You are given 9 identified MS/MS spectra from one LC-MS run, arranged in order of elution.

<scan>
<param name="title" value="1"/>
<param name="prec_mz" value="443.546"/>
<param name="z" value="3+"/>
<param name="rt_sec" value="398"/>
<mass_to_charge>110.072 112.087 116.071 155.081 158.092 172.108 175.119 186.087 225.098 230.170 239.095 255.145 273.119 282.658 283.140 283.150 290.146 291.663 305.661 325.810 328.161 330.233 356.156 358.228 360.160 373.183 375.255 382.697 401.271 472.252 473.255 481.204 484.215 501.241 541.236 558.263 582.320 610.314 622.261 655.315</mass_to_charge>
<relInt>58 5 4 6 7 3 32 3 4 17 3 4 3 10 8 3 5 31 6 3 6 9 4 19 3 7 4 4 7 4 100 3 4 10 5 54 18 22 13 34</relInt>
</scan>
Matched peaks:
110.072,imm(H)
112.087,imm(R-NH3)
155.081,internal PG
158.092,y1-NH3
175.119,y1
186.087,internal GQ
230.170,cleaved tag
273.119,y2-NH3
283.140,internal PGQ
290.146,y2
305.661,b3++
328.161,y6-CH4SO++
330.233,a1
358.228,b1
360.160,y6++
373.183,y3-CH4SO
382.697,b5++
473.255,b2
501.241,y4-CH4SO
558.263,y5-CH4SO
582.320,a3
610.314,b3
622.261,y5
655.315,y6-CH4SO
Top candidate: [TMT6plex]-QDHPGQM[Oxidation]DR
Est. probability: 0.99

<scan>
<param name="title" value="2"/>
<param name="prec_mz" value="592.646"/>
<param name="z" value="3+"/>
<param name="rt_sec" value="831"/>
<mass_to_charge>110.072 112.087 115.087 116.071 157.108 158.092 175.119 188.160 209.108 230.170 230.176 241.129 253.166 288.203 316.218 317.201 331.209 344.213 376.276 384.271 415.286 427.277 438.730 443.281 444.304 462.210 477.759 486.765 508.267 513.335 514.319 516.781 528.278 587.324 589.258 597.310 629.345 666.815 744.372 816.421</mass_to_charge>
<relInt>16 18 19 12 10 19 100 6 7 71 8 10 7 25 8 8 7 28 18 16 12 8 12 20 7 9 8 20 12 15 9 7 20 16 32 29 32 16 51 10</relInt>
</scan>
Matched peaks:
112.087,imm(R-NH3)
157.108,y1-H2O
158.092,y1-NH3
175.119,y1
230.170,cleaved tag
316.218,a1
344.213,b1
415.286,a2
427.277,y3-NH3
443.281,b2
444.304,y3
508.267,y8-NH3++
514.319,b3
516.781,y8++
629.345,b4
666.815,b10++
744.372,b5
Top candidate: [TMT6plex]-NVADDTRSEDLRR
Est. probability: 0.99

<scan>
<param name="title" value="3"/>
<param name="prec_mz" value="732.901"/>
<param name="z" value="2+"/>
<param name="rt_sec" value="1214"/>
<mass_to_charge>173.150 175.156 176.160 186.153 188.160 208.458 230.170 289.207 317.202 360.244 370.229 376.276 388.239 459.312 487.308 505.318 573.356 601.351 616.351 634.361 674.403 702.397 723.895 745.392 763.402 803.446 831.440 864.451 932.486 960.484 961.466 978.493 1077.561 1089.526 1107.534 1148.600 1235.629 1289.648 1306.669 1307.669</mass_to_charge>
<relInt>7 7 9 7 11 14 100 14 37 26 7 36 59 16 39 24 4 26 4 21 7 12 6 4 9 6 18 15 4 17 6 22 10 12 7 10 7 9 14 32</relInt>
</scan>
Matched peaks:
230.170,cleaved tag
289.207,a1
317.202,b1
360.244,a2
370.229,b2-H2O
376.276,y1
388.239,b2
459.312,a3
487.308,b3
505.318,y2
573.356,a4
601.351,b4
616.351,y3-H2O
634.361,y3
674.403,a5
702.397,b5
723.895,prec-H2O++
745.392,y4-H2O
763.402,y4
803.446,a6
831.440,b6
864.451,y5
932.486,a7
960.484,b7
961.466,y6-NH3
978.493,y6
1077.561,y7
1089.526,b8
1148.600,y8
Top candidate: [TMT6plex]-SAVNTEEEK[TMT6plex]
Est. probability: 0.99

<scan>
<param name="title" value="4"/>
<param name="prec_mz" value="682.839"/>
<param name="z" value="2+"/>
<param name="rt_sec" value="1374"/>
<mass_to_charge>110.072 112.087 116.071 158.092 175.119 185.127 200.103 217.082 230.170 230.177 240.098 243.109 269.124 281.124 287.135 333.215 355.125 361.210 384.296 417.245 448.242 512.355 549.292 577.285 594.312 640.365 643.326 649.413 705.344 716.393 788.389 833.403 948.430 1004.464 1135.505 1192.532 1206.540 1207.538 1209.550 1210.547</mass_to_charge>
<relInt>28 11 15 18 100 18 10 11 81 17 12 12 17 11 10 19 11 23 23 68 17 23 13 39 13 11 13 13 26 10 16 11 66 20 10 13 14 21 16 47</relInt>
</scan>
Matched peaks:
112.087,imm(R-NH3)
158.092,y1-NH3
175.119,y1
217.082,internal SE
230.170,cleaved tag
287.135,y2-NH3
333.215,a1
361.210,b1
417.245,y3
448.242,b2
549.292,a3
577.285,b3
705.344,b4
788.389,y6
833.403,b5
948.430,b6
1004.464,y8
Top candidate: [TMT6plex]-MSEQQDLER
Est. probability: 0.99

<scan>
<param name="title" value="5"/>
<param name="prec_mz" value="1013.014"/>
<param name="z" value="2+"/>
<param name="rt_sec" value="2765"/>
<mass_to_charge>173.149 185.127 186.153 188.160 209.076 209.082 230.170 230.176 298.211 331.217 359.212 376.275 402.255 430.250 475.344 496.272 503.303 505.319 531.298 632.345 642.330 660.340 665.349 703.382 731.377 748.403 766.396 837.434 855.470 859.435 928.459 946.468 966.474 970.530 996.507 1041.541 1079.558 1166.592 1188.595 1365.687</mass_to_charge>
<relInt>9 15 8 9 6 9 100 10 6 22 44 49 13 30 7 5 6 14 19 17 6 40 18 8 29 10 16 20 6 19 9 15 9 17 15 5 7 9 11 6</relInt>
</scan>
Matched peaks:
230.170,cleaved tag
331.217,a1
359.212,b1
376.275,y1
402.255,a2
430.250,b2
503.303,a3
505.319,y2
531.298,b3
632.345,a4
642.330,b4-H2O
660.340,b4
665.349,y3
703.382,a5
731.377,b5
766.396,y4
837.434,y5
859.435,b6
928.459,b7-H2O
946.468,b7
966.474,y6
1041.541,b8-H2O
1079.558,y7
1166.592,y8
1188.595,b9
1365.687,y10
Top candidate: [TMT6plex]-EATEAQSLEATC[Carbamidomethyl]EK[TMT6plex]
Est. probability: 0.99

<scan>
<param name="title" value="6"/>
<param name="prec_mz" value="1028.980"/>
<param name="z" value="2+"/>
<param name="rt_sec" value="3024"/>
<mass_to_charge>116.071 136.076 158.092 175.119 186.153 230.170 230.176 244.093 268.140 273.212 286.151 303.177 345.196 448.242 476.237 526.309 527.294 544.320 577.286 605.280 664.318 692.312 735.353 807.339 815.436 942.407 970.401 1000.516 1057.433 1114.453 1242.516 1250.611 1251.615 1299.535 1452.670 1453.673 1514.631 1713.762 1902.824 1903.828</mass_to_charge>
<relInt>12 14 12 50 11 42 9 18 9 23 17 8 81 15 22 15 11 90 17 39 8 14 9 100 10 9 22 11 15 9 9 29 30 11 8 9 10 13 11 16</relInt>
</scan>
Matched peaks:
136.076,imm(Y)
158.092,y1-NH3
175.119,y1
230.170,cleaved tag
244.093,internal DQ
286.151,y2-NH3
303.177,y2
345.196,b1
448.242,a2
476.237,b2
526.309,y4-H2O
527.294,y4-NH3
544.320,y4
577.286,a3
605.280,b3
664.318,a4
692.312,b4
807.339,b5
815.436,y7
942.407,a6
970.401,b6
1000.516,y9
1057.433,b7
1114.453,b8
1242.516,b9
1250.611,y11
1251.615,y11 13C
1299.535,b10
1452.670,y13
1453.673,y13 13C
Top candidate: [TMT6plex]-DMESDYSGQGVDQLQR
Est. probability: 0.99

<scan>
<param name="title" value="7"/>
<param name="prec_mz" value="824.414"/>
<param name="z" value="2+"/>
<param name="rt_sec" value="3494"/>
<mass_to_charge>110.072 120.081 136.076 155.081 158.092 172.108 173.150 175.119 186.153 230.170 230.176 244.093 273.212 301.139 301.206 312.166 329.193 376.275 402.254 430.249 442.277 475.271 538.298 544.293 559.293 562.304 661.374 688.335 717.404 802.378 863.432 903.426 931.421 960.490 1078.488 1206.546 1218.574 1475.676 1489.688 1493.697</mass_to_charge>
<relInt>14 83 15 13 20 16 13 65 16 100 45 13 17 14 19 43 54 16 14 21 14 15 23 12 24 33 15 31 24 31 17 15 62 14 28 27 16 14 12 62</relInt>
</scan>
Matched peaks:
120.081,imm(F)
155.081,internal PG
158.092,y1-NH3
175.119,y1
230.170,cleaved tag
244.093,internal EN
273.212,a1
301.206,b1
312.166,y3-NH3
329.193,y3
402.254,a2
430.249,b2
442.277,y4
559.293,b3
688.335,b4
717.404,y6
802.378,b5
903.426,a6
931.421,b6
960.490,y8
1078.488,b7
1206.546,b8
1218.574,y10
Top candidate: [TMT6plex]-AEEENEFQIPGR
Est. probability: 0.99

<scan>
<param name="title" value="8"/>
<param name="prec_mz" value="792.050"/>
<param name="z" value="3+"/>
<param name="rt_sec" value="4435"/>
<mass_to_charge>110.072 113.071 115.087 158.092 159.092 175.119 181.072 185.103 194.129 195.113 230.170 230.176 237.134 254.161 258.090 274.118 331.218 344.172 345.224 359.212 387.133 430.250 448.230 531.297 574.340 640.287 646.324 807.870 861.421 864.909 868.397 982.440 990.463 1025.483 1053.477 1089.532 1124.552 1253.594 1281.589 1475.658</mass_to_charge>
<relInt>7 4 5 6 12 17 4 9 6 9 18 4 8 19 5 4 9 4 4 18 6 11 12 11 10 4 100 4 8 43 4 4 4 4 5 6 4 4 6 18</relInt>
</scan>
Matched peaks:
158.092,y1-NH3
159.092,imm(W)
175.119,y1
230.170,cleaved tag
254.161,internal PR
258.090,internal PC[Carbamidomethyl]
274.118,internal SW
331.218,a1
344.172,y2-NH3
359.212,b1
387.133,internal PC[Carbamidomethyl]E
430.250,b2
448.230,y3
531.297,b3
640.287,internal PRPC[Carbamidomethyl]E
646.324,b4
807.870,y13-NH3++
861.421,y7
864.909,y14++
990.463,y8
1089.532,y9
1475.658,y12
Top candidate: [TMT6plex]-EATDPRPC[Carbamidomethyl]EVENAVESWR
Est. probability: 0.99

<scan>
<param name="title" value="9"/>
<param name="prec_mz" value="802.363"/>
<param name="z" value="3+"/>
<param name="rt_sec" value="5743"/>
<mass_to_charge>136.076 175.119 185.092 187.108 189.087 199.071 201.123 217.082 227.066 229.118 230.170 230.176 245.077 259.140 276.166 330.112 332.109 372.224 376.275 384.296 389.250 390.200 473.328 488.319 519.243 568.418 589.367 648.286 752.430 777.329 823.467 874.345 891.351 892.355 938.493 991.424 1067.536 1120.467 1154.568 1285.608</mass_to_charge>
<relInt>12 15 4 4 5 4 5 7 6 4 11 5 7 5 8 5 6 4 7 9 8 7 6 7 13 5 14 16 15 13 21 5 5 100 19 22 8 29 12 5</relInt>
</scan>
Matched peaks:
136.076,imm(Y)
175.119,y1
189.087,internal SE-CO
199.071,internal SE-H2O
201.123,internal TV
217.082,internal SE
227.066,internal ED-H2O
229.118,internal VE
230.170,cleaved tag
245.077,internal ED
259.140,y2-NH3
276.166,y2
332.109,internal SED
372.224,y3-NH3
389.250,y3
390.200,b1
488.319,y4
519.243,b2
589.367,y5
648.286,b3
752.430,y6
777.329,b4
823.467,y7
874.345,b5-H2O
892.355,b5
938.493,y8
991.424,b6
1067.536,y9
1120.467,b7
1154.568,y10
1285.608,y11
Top candidate: [TMT6plex]-C[Carbamidomethyl]EEEDVEMSEDAYTVLTR
Est. probability: 0.99

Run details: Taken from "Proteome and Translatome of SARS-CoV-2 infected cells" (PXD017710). Species of origin: Homo sapiens. Conditions of this sample: run type: fraction series; material: cells; fraction: 1. Digestion enzyme: trypsin. Mass spectrometer: Q Exactive HF. Fragmentation method: HCD.